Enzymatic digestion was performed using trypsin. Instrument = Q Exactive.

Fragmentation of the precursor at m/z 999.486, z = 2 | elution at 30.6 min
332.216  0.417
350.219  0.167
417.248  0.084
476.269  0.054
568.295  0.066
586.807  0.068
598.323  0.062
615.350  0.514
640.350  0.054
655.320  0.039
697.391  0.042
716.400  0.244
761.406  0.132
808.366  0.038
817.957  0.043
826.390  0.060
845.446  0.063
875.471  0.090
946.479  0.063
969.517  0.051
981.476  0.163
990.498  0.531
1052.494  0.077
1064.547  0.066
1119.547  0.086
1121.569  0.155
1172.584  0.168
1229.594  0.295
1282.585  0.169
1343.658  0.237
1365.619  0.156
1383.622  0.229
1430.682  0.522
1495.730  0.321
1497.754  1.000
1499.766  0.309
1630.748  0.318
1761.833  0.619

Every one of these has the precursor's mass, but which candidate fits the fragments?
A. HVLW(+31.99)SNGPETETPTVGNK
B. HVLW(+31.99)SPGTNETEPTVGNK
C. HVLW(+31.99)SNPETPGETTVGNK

A, namely HVLW(+31.99)SNGPETETPTVGNK. A count of matched b and y ions gives 17 for A, 10 for B and 8 for C.

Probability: 90%
Fragment annotation:
332.216: b3-H2O
350.219: b3
417.248: y4
568.295: b4
586.807: y11²⁺
598.323: y6-NH3
615.350: y6
655.320: b5
716.400: y7
808.366: b7-H2O
826.390: b7
845.446: y8
946.479: y9
990.498: precursor-H2O²⁺
1052.494: b9
1172.584: y11
1229.594: y12
1282.585: b11
1343.658: y13
1365.619: b12-H2O
1383.622: b12
1430.682: y14
1630.748: y15-H2O
1761.833: y16